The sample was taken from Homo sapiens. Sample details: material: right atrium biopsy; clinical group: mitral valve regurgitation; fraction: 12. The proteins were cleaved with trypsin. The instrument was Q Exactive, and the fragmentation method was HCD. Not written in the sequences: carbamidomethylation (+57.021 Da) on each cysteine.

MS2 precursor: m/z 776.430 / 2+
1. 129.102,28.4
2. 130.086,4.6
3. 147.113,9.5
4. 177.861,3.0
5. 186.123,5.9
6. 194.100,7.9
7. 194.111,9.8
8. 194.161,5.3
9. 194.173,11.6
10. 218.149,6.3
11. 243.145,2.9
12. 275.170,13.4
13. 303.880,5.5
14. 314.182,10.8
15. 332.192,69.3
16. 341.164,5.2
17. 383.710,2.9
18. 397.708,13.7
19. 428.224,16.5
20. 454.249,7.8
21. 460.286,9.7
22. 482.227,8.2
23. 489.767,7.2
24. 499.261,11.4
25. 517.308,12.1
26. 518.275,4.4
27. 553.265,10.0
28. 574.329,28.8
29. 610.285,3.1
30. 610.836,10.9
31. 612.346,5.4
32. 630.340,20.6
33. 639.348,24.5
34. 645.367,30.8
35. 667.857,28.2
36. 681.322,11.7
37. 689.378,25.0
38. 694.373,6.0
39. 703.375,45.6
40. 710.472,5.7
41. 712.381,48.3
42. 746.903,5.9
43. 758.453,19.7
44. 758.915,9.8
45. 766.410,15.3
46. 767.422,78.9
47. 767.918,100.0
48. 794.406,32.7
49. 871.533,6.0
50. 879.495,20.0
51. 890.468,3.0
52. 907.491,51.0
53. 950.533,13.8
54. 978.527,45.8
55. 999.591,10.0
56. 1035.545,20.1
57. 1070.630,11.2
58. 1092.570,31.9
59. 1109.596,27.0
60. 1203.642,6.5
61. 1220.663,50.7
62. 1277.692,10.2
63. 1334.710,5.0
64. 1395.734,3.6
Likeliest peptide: RMGHAGAIIAGGKGGAK
P(correct): 99%
PTMs: none
Matched intensity: 82%
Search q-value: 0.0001
Species: Homo sapiens
Peak assignments:
y1+ 147.11
y2+ 218.15
y3+ 275.17
y4+ 332.19
y5+ 460.29
y6+ 517.31
y7+ 574.33
y8+ 645.37
y9+ 758.45
y10+ 871.53
y12+ 999.59
y13+ 1070.63
b4+ 482.23
b5+ 553.27
b6+ 610.29
b7+ 681.32
b8+ 794.41
b8++ 397.71
b9+ 907.49
b9++ 454.25
b10+ 978.53
b10++ 489.77
b11+ 1035.55
b11++ 518.28
b12+ 1092.57
b13+ 1220.66
b13++ 610.84
b14+ 1277.69
b14++ 639.35
b15+ 1334.71
b15++ 667.86
b16++ 703.38
y1-H2O+ 129.10
y1-NH3+ 130.09
y4-H2O+ 314.18
b9-NH3+ 890.47
b13-NH3+ 1203.64
b14-H2O++ 630.34
b16-H2O++ 694.37
a8+ 766.41
a9+ 879.50
a10+ 950.53
p-H2O++ 767.42
p-NH3++ 767.92
internal GK 186.12
internal GGK 243.15